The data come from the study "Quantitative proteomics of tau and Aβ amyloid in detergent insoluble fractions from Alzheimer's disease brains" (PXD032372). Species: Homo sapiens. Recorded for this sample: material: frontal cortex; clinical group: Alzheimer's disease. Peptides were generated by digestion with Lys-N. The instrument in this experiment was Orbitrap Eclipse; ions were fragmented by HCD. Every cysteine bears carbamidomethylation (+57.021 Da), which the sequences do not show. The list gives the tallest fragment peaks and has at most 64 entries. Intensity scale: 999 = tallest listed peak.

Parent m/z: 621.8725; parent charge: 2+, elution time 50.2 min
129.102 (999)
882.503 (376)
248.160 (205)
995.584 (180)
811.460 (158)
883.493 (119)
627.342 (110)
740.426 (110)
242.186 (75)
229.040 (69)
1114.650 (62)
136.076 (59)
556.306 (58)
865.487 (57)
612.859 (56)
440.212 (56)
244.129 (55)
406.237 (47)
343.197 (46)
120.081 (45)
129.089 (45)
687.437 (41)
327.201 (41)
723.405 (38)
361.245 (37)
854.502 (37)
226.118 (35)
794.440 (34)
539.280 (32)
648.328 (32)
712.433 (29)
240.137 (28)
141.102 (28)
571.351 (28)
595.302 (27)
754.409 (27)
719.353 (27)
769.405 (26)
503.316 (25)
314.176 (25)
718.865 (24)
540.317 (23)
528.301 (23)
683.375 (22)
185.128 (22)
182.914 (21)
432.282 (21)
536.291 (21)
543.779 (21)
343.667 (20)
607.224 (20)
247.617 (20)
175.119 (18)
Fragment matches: 185.128: internal-AI, 226.118: b2-H2O, 242.186: internal-IK, 244.129: b2, 248.160: y2, 314.176: b6²⁺, 327.201: internal-AIAA, 343.197: b3, 361.245: y3, 406.237: b8²⁺, 432.282: y4, 440.212: b4-NH3, 503.316: y5, 539.280: b5-NH3, 556.306: b5, 612.859: prec-H2O²⁺, 627.342: b6, 687.437: y7, 712.433: a7, 723.405: b7-NH3, 740.426: b7, 794.440: b8-NH3, 811.460: b8, 854.502: a9, 865.487: b9-NH3, 882.503: b9, 995.584: b10, 1114.650: y11
Rank 1: KDVNVAIAAIKT
Confidence in the match: 99%
Molecular formula: C55H99N15O17; Calculated monoisotopic mass: 1241.7343 Da; Error: -3.1 ppm; Explained intensity: 54%; Bond coverage: 9 of 11; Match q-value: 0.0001; Protein: Tubulin alpha-8 chain (TUBA8, Q9NY65); Residues: 326-337; Protein's organism: Homo sapiens; Neutral mass: 1241.730 Da; Order not fixed by the main ion series: N4-V5, K11-T12